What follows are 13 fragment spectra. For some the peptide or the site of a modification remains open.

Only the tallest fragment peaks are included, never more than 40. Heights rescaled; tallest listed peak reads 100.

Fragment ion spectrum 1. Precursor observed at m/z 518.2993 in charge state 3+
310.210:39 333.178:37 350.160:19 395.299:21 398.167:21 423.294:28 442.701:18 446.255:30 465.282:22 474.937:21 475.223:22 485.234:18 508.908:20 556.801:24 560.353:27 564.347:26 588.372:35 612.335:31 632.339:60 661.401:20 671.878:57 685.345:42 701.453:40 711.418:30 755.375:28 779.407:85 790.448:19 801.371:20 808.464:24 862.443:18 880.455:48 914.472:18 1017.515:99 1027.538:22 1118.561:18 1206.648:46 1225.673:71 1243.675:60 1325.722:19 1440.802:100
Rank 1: LPVLIHTFWIDAK
Match probability: 99%
Lower-ranked matches: n/a
Modifications: none; Molecular formula: C77H117N17O17; Backbone bonds with an ion: 9 of 12; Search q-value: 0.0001; Organism: Mus musculus; Order not fixed by the main ion series: L1-P2, D11-K13
Assignments:
* 310.210 = b3+
* 333.178 = y3+
* 395.299 = a4+
* 423.294 = b4+
* 446.255 = y4+
* 465.282 = internal-LIHT
* 556.801 = y9-H2O++
* 560.353 = internal-PVLIH
* 632.339 = y5+
* 661.401 = internal-PVLIHT
* 671.878 = y11++
* 779.407 = y6+
* 862.443 = y7-H2O+
* 880.455 = y7+
* 1017.515 = y8+
* 1225.673 = y10-H2O+
* 1243.675 = y10+
* 1325.722 = y11-NH3+

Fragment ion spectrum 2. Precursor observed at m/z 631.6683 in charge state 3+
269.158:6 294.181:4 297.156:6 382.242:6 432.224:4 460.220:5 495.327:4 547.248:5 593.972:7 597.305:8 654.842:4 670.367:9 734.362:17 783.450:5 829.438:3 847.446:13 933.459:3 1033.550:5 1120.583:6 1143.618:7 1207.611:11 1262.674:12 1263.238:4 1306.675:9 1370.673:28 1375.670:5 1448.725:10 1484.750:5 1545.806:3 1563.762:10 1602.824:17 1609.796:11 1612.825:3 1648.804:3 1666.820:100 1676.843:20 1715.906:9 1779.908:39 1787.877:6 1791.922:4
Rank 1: ILGS(-18.01)GIYSSSVLHGM(+15.99)VFK
Match probability: 85%
Lower-ranked matches: n/a
Modifications: dehydration on S4 and oxidation on M15; Molecular formula: C87H137N21O24S; Backbone bonds with an ion: 11 of 17; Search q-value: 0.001; Organism: Mus musculus; Order not fixed by the main ion series: S4-I6, S10-V11, G14-V16, F17-K18
Assignments:
* 294.181 = y2+
* 297.156 = internal-LGS(-18.01)G
* 593.972 = y17+++
* 597.305 = y5+
* 670.367 = y6-CH4SO+
* 734.362 = y6+
* 783.450 = y7-CH4SO+
* 847.446 = y7+
* 1033.550 = y9+
* 1120.583 = y10+
* 1143.618 = y11-CH4SO+
* 1207.611 = y11+
* 1306.675 = y12-CH4SO+
* 1370.673 = y12+
* 1545.806 = y15-CH4SO+
* 1602.824 = y16-CH4SO+
* 1609.796 = y15+
* 1648.804 = y16-H2O+
* 1666.820 = y16+
* 1715.906 = y17-CH4SO+
* 1779.908 = y17+

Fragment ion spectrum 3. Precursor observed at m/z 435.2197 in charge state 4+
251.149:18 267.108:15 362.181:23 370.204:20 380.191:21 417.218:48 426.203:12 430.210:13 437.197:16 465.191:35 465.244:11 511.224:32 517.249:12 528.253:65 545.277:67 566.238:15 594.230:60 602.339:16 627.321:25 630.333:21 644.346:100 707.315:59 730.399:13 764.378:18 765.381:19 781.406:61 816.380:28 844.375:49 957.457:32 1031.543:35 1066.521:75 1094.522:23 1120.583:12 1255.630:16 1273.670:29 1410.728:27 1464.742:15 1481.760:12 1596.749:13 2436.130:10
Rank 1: C(+39.99)LAHELHLHVQQNR
Match probability: 70%
Lower-ranked matches: n/a
Assignments:
* 251.149 = internal-LH
* 267.108 = internal-HE
* 362.181 = internal-HEL-H2O
* 380.191 = internal-HEL
* 417.218 = y3+
* 437.197 = a4+
* 465.191 = b4+
* 517.249 = internal-HELH
* 528.253 = y4-NH3+
* 545.277 = y4+
* 566.238 = a5+
* 594.230 = b5+
* 627.321 = y5-NH3+
* 644.346 = y5+
* 707.315 = b6+
* 764.378 = y6-NH3+
* 781.406 = y6+
* 816.380 = a7+
* 844.375 = b7+
* 957.457 = b8+
* 1031.543 = y8+
* 1066.521 = a9+
* 1094.522 = b9+
* 1273.670 = y10+
* 1410.728 = y11+
* 1464.742 = y12-NH3+
* 1481.760 = y12+

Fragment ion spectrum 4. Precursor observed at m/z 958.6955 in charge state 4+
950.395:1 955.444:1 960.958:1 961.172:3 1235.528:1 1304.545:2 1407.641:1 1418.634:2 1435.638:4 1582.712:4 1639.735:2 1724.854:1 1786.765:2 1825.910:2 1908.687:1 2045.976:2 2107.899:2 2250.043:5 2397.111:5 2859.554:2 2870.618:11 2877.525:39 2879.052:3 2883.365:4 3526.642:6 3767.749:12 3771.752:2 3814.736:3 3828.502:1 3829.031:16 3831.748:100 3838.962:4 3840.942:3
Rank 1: TGMPC(+57.02)HLHPTSSLFGM(+31.99)GYTPDYIVYHELVM(+15.99)TTK
Match probability: 20%
Lower-ranked matches: TGM(+31.99)PC(+57.02)HLHPTSSLFGMGYTPDYIVYHELVM(+15.99)TTK (prob. 15%)
These differ only in where the modification sits.
Assignments (first sequence):
* 1724.854 = y14+
* 1786.765 = b16+
* 1825.910 = y15+
* 2045.976 = y17+
* 2107.899 = b19+
* 3831.748 = prec+

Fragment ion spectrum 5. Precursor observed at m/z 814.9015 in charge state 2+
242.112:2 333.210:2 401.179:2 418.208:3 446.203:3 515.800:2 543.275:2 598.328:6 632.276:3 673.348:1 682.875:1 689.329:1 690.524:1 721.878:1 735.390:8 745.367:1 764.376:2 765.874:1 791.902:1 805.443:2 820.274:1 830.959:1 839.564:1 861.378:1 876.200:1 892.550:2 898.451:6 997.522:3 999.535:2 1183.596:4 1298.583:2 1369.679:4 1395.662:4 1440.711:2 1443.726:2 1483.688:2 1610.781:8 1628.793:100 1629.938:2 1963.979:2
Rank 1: TSAWWVYHHQVSK
Match probability: 99%
Lower-ranked matches: n/a
Modifications: none; Molecular formula: C77H105N21O19; Backbone bonds with an ion: 10 of 12; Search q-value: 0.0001; Organism: Mus musculus; Order not fixed by the main ion series: H9-Q10, S12-K13
Assignments:
* 242.112 = b3-H2O+
* 333.210 = y3+
* 418.208 = a4+
* 446.203 = b4+
* 598.328 = y5+
* 632.276 = b5+
* 689.329 = b11-H2O++
* 735.390 = y6+
* 764.376 = y12++
* 898.451 = y7+
* 997.522 = y8+
* 1183.596 = y9+
* 1369.679 = y10+
* 1395.662 = b11+
* 1440.711 = y11+
* 1628.793 = prec+

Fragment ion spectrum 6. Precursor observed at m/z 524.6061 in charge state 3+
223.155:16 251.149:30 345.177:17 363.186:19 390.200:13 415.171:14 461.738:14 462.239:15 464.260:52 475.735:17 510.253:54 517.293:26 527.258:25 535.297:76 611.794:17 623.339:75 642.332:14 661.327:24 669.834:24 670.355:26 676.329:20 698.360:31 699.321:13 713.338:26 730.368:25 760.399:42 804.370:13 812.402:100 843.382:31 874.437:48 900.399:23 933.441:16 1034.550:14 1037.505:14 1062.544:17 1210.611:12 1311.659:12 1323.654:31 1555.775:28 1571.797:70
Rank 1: HLVNAYNHLFESK
Match probability: 99%
Lower-ranked matches: n/a
Modifications: none; Molecular formula: C72H106N20O20; Backbone bonds with an ion: 10 of 12; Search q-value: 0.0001; Organism: Mus musculus; Order not fixed by the main ion series: H1-L2, S12-K13
Assignments:
* 223.155 = a2+
* 251.149 = b2+
* 345.177 = y3-H2O+
* 363.186 = y3+
* 390.200 = internal-LFE
* 415.171 = internal-YNH
* 464.260 = b4+
* 510.253 = y4+
* 527.258 = internal-HLFE
* 535.297 = b5+
* 611.794 = y10++
* 623.339 = y5+
* 661.327 = y11++
* 669.834 = b11++
* 698.360 = b6+
* 760.399 = y6+
* 812.402 = b7+
* 874.437 = y7+
* 1034.550 = a9+
* 1037.505 = y8+
* 1062.544 = b9+
* 1571.797 = prec+

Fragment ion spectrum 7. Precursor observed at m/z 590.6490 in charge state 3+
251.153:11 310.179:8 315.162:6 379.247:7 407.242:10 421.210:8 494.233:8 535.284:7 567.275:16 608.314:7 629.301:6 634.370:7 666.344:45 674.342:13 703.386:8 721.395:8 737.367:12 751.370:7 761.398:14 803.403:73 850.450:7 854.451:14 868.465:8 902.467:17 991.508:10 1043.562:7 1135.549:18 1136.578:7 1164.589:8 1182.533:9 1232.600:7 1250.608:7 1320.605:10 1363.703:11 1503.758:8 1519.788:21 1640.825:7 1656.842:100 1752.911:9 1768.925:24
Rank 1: IHGVINSFVHVEQYK
Match probability: 99%
Lower-ranked matches: n/a
Modifications: none; Molecular formula: C82H124N22O22; Backbone bonds with an ion: 11 of 14; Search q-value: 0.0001; Organism: Mus musculus; Order not fixed by the main ion series: G3-V4, E12-Q13, Y14-K15
Assignments:
* 251.153 = b2+
* 310.179 = y2+
* 379.247 = a4+
* 407.242 = b4+
* 421.210 = y3-NH3+
* 494.233 = internal-HVEQ
* 567.275 = y4+
* 634.370 = b6+
* 666.344 = y5+
* 703.386 = b7-H2O+
* 721.395 = b7+
* 803.403 = y6+
* 850.450 = b8-H2O+
* 868.465 = b8+
* 902.467 = y7+
* 1136.578 = y9+
* 1232.600 = y10-H2O+
* 1250.608 = y10+
* 1363.703 = y11+
* 1519.788 = y13+
* 1656.842 = y14+

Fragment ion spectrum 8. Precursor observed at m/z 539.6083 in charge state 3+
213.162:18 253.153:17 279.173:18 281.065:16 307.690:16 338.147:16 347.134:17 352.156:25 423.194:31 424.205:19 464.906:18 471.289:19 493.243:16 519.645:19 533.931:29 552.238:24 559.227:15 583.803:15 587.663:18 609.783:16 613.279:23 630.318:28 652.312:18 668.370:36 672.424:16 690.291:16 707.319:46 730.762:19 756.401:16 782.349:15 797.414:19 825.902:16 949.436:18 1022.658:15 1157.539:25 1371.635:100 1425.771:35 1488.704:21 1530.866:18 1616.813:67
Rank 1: KW(+31.99)QTMIEAHVDVK
Match probability: 45%
Lower-ranked matches: KWQTM(+31.99)IEAHVDVK (prob. 45%)
These differ only in where the modification sits.
Assignments (first sequence):
* 338.147 = internal-EAH
* 533.931 = prec-NH3+++
* 668.370 = y6+
* 690.291 = b5-NH3+
* 707.319 = b5+
* 797.414 = y7+
* 949.436 = b7+
* 1157.539 = b9+
* 1371.635 = b11+
* 1488.704 = y12+
* 1616.813 = prec+

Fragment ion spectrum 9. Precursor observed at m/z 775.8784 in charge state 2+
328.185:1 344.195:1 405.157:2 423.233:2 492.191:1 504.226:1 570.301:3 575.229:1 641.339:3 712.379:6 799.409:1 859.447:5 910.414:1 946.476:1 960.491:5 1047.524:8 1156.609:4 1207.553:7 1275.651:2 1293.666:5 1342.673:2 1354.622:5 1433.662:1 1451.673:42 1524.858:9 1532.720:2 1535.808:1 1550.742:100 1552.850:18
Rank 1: VPFC(+57.02)STFAAFFTR
Match probability: 99%
Lower-ranked matches: n/a
Modifications: carbamidomethylation on C4; Molecular formula: C74H103N17O18S; Backbone bonds with an ion: 10 of 12; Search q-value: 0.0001; Organism: Mus musculus; Order not fixed by the main ion series: F11-R13
Assignments:
* 344.195 = b3+
* 405.157 = internal-PFC(+57.02)
* 423.233 = y3+
* 492.191 = internal-PFC(+57.02)S
* 504.226 = b4+
* 570.301 = y4+
* 641.339 = y5+
* 712.379 = y6+
* 859.447 = y7+
* 910.414 = b8+
* 960.491 = y8+
* 1047.524 = y9+
* 1207.553 = y10+
* 1354.622 = y11+
* 1433.662 = y12-H2O+
* 1451.673 = y12+
* 1550.742 = prec+

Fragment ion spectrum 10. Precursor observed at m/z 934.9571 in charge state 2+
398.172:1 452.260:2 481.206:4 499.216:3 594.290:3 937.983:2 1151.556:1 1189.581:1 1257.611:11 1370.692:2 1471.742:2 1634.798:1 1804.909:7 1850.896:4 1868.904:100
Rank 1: SFYTLPSTVM(+15.99)HHPAHK
Match probability: 90%
Lower-ranked matches: n/a
Modifications: oxidation on M10; Molecular formula: C85H125N23O23S; Backbone bonds with an ion: 5 of 15; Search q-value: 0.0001; Organism: Mus musculus; Order not fixed by the main ion series: S1-F2, P6-H12, P13-K16
Assignments:
* 398.172 = b3+
* 452.260 = y4+
* 481.206 = b4-H2O+
* 499.216 = b4+
* 594.290 = b5-H2O+
* 1257.611 = y11+
* 1370.692 = y12+
* 1471.742 = y13+
* 1634.798 = y14+
* 1868.904 = prec+

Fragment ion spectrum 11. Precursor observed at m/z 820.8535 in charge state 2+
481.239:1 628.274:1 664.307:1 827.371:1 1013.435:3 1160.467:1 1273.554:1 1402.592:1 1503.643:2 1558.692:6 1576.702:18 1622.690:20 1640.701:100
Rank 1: HTELM(+15.99)GEYYYYR
Match probability: 90%
Lower-ranked matches: n/a
Modifications: oxidation on M5; Molecular formula: C75H101N17O23S; Backbone bonds with an ion: 7 of 11; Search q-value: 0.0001; Organism: Mus musculus; Order not fixed by the main ion series: G6-E7, Y9-R12
Assignments:
* 481.239 = b4+
* 628.274 = b5+
* 664.307 = y4+
* 827.371 = y5+
* 1013.435 = y7+
* 1160.467 = y8+
* 1273.554 = y9+
* 1402.592 = y10+
* 1503.643 = y11+
* 1640.701 = prec+

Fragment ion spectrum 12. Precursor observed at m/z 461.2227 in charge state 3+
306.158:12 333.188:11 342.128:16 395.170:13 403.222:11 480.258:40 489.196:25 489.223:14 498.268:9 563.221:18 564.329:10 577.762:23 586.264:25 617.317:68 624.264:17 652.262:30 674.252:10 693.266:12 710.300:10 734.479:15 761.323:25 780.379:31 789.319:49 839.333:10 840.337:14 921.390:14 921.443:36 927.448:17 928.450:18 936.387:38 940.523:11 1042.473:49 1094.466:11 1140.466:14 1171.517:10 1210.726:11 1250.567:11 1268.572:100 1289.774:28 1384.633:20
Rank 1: LPEDFYHFWK
Match probability: 99%
Lower-ranked matches: n/a
Modifications: none; Molecular formula: C70H88N14O16; Backbone bonds with an ion: 8 of 9; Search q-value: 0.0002; Organism: Mus musculus; Order not fixed by the main ion series: W9-K10
Assignments:
* 333.188 = y2+
* 342.128 = internal-PED
* 480.258 = y3+
* 489.196 = internal-PEDF
* 563.221 = internal-DFYH
* 586.264 = y8++
* 617.317 = y4+
* 652.262 = internal-PEDFY
* 780.379 = y5+
* 789.319 = internal-PEDFYH
* 927.448 = y6+
* 928.450 = y6+ isotope
* 1042.473 = y7+
* 1171.517 = y8+
* 1250.567 = y9-H2O+
* 1268.572 = y9+

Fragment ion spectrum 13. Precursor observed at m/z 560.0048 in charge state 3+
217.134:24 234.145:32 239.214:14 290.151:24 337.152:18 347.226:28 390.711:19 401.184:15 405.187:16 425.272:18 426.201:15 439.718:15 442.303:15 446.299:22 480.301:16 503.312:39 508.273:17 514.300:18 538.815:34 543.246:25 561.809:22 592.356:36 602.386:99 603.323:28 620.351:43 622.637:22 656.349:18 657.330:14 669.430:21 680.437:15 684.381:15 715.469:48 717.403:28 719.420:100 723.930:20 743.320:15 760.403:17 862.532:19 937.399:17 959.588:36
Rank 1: VVNHGLVPFLVGVLSK
Match probability: 99%
Lower-ranked matches: n/a
Modifications: none; Molecular formula: C80H132N20O19; Backbone bonds with an ion: 9 of 15; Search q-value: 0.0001; Organism: Mus musculus; Order not fixed by the main ion series: V1-L6, S15-K16
Assignments:
* 234.145 = y2+
* 347.226 = y3+
* 446.299 = y4+
* 480.301 = y9++
* 503.312 = y5+
* 514.300 = internal-PFLVG
* 538.815 = b10++
* 592.356 = a6+
* 602.386 = y6+
* 603.323 = b6-NH3+
* 620.351 = b6+
* 715.469 = y7+
* 719.420 = b7+
* 862.532 = y8+
* 959.588 = y9+

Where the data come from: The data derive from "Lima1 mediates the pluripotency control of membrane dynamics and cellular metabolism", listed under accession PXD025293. Organism of origin: Mus musculus. The study examines the role of Lima1 in mouse embryos and pluripotent stem cells, including its control by the naive pluripotency circuit and its function in membrane blebbing and mitochondrial energetics. This proteomics dataset identifies potential Lima1 interactors by proximity-dependent biotinylation followed by enrichment of biotinylated peptides. Enzyme: trypsin. Spectrometer: timsTOF Pro. Fragment m/z values are singly charged equivalents where a charge could be assigned, and as recorded otherwise.